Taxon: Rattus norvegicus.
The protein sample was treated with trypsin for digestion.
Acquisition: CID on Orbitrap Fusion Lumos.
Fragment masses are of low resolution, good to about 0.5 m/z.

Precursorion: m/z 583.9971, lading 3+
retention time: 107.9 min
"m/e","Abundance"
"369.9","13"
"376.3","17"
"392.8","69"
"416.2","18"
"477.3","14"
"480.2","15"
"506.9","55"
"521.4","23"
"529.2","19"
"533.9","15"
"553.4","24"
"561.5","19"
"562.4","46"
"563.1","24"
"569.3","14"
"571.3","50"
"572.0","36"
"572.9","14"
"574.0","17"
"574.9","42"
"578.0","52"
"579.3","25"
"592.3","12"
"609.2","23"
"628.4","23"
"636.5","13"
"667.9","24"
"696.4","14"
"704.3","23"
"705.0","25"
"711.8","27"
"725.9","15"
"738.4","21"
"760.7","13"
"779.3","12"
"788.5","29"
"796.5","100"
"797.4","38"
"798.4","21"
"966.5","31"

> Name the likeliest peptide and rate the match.
1) [TMT6plex]-LHEEIDRVIGPSR (confidence 99%)

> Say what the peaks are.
{"y(4)": 416.2, "y(5) +I": 529.2, "y(6) +V": 628.4, "y(7)++ +R": 392.8, "y(9)++ +ID": 506.9, "y(10)++ +E": 571.3, "y(12)++ +HE": 704.3, "b(2) +[TMT6plex]-LH": 480.2, "b(3) +E": 609.2, "b(4) +E": 738.4, "b(4)++": 369.9, "b(6) +ID": 966.5, "b(9)++ +RVI": 667.9, "b(10)++ +G": 696.4, "b(12)++ +PS": 788.5, "parent-H2O+++": 578.0}

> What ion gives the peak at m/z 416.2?
The peak at m/z 416.2 comes from y(4), that is, the last 4 residues (GPSR), charge 1+.

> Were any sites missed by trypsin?
The missed-cleavage count is 1, with no cut after R7.

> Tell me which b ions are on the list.
b2, b3, b4, b6, b9, b10 and b12.